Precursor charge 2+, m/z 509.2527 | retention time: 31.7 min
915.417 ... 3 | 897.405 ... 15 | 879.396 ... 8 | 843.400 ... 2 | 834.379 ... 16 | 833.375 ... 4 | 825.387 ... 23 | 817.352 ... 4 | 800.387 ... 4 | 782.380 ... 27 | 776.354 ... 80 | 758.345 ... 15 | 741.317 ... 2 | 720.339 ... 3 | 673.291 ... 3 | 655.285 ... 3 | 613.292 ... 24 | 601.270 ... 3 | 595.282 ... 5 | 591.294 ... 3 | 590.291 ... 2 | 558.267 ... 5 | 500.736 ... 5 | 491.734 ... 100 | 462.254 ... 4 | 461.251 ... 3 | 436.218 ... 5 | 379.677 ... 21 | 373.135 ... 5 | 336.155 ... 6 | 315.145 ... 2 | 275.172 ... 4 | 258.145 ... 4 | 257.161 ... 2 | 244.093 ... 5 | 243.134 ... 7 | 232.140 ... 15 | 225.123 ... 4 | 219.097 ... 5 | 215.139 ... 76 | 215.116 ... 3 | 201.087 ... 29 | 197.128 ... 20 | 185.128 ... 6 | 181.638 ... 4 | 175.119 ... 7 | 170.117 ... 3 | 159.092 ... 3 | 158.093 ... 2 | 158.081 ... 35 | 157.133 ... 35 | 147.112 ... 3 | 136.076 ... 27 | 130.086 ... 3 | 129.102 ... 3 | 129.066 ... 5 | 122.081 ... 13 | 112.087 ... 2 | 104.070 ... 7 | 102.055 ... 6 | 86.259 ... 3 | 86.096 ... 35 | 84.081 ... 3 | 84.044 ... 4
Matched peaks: 84.04 (Imm-E-H2O), 84.08 (Imm-K-NH3), 86.10 (Imm-L/I), 102.06 (Imm-E), 129.10 (y1-H2O), 130.09 (y1-NH3), 147.11 (y1), 157.13 (a2), 159.09 (Imm-W), 185.13 (b2), 257.16 (y2-H2O), 258.15 (y2-NH3), 275.17 (y2), 461.25 (y3), 500.74 (p-NH3++), 590.29 (y4), 833.38 (y6)
Likeliest peptide: ALNEEWQK
Conf.: 0.90
Precursor error: -1.8 ppm
Backbone bonds with an ion: 5 of 7
Neutral mass: 1016.491 Da
Order taken from the database: A1-L2, N3-E4

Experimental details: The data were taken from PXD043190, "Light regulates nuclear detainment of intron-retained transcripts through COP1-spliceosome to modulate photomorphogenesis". Sample origin: Arabidopsis thaliana. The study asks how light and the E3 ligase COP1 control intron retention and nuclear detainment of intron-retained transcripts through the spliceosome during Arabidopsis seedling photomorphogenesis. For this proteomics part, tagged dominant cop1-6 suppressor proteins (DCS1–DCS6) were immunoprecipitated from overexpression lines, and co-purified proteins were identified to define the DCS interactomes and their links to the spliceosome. Experimental condition: genotype: DCS3 overexpression (HA tag); treatment: immunoprecipitation bait DCS3 (HA tag). Enzyme used for proteolysis: trypsin. The peptide ions were fragmented by HCD; the mass spectrometer was Orbitrap Fusion.